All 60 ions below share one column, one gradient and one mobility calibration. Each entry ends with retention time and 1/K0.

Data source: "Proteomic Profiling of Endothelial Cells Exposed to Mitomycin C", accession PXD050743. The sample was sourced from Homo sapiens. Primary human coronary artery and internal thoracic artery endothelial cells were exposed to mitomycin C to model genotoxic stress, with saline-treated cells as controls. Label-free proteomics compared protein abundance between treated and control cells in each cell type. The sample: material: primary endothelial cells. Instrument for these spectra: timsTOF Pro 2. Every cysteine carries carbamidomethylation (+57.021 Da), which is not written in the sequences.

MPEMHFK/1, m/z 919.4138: 26.4 min, 1/K0 1.113
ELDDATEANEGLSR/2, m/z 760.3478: 14.8 min, 1/K0 1.004
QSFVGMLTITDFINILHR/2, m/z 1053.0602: 63.3 min, 1/K0 1.355
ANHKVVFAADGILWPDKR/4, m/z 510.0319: 32.4 min, 1/K0 0.851
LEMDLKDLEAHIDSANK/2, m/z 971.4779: 41.3 min, 1/K0 1.160
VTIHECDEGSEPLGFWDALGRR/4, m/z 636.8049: 45.1 min, 1/K0 0.909
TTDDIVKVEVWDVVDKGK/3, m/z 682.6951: 42.2 min, 1/K0 0.949
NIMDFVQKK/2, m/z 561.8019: 25.7 min, 1/K0 0.894
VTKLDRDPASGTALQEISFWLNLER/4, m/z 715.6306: 60.3 min, 1/K0 0.985
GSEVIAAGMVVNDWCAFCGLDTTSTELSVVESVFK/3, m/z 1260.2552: 63.7 min, 1/K0 1.437
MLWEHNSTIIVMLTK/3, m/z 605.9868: 51.5 min, 1/K0 0.817
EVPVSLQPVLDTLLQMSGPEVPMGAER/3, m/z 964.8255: 63.9 min, 1/K0 1.044
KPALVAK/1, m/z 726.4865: 6.4 min, 1/K0 1.048
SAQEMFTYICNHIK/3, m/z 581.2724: 44.2 min, 1/K0 0.824
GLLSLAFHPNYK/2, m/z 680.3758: 40.6 min, 1/K0 1.025
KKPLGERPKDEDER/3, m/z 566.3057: 5.5 min, 1/K0 0.817
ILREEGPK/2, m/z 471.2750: 7.3 min, 1/K0 0.856
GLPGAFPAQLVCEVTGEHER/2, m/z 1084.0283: 52.6 min, 1/K0 1.315
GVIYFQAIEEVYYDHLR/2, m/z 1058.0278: 58.4 min, 1/K0 1.298
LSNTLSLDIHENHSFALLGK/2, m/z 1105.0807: 43.2 min, 1/K0 1.333
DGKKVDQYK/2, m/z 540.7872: 5.1 min, 1/K0 0.851
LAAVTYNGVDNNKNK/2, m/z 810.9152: 12.4 min, 1/K0 1.099
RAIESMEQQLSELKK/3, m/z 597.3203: 25.1 min, 1/K0 0.858
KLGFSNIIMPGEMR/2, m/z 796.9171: 42.1 min, 1/K0 1.084
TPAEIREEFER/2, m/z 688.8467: 17.0 min, 1/K0 0.989
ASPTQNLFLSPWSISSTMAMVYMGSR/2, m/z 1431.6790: 63.6 min, 1/K0 1.424
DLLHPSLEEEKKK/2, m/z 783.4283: 15.9 min, 1/K0 1.073
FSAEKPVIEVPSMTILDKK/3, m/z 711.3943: 43.6 min, 1/K0 1.015
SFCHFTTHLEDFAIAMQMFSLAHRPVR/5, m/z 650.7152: 58.2 min, 1/K0 0.921
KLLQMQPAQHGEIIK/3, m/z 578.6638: 19.6 min, 1/K0 0.901
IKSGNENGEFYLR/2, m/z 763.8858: 17.3 min, 1/K0 1.065
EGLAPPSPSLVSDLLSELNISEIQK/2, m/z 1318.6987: 63.8 min, 1/K0 1.404
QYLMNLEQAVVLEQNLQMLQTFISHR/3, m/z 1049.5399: 63.5 min, 1/K0 1.245
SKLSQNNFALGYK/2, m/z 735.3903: 19.8 min, 1/K0 1.024
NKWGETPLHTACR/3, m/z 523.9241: 12.0 min, 1/K0 0.828
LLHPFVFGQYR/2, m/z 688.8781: 38.1 min, 1/K0 1.017
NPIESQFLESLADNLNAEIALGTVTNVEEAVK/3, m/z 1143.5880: 63.8 min, 1/K0 1.328
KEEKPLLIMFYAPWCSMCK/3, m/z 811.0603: 57.1 min, 1/K0 0.945
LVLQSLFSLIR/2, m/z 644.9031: 62.6 min, 1/K0 0.966
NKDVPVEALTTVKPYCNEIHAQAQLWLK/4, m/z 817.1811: 48.2 min, 1/K0 1.092
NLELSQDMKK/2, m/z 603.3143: 13.3 min, 1/K0 0.958
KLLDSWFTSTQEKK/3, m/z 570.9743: 29.9 min, 1/K0 0.844
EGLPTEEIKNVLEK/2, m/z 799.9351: 38.5 min, 1/K0 1.090
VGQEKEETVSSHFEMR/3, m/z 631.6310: 14.1 min, 1/K0 0.924
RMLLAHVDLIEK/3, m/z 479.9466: 29.3 min, 1/K0 0.845
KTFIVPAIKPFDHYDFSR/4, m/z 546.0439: 41.6 min, 1/K0 0.888
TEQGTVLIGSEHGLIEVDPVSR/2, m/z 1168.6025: 42.0 min, 1/K0 1.376
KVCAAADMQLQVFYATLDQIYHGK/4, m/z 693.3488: 59.1 min, 1/K0 0.941
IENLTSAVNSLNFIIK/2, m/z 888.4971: 59.0 min, 1/K0 1.123
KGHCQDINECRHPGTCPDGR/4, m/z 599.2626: 6.3 min, 1/K0 0.884
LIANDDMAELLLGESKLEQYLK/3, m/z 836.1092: 60.8 min, 1/K0 1.097
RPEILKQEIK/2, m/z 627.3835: 11.5 min, 1/K0 0.971
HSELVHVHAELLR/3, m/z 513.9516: 18.8 min, 1/K0 0.845
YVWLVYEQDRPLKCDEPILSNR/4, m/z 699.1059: 43.5 min, 1/K0 0.938
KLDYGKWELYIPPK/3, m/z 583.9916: 38.2 min, 1/K0 0.922
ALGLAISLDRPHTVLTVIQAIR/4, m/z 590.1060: 56.0 min, 1/K0 0.895
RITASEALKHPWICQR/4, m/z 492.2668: 21.0 min, 1/K0 0.825
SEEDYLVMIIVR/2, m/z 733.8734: 57.8 min, 1/K0 1.049
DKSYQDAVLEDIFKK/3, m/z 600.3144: 42.4 min, 1/K0 0.880
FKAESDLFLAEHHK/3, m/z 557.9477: 19.0 min, 1/K0 0.853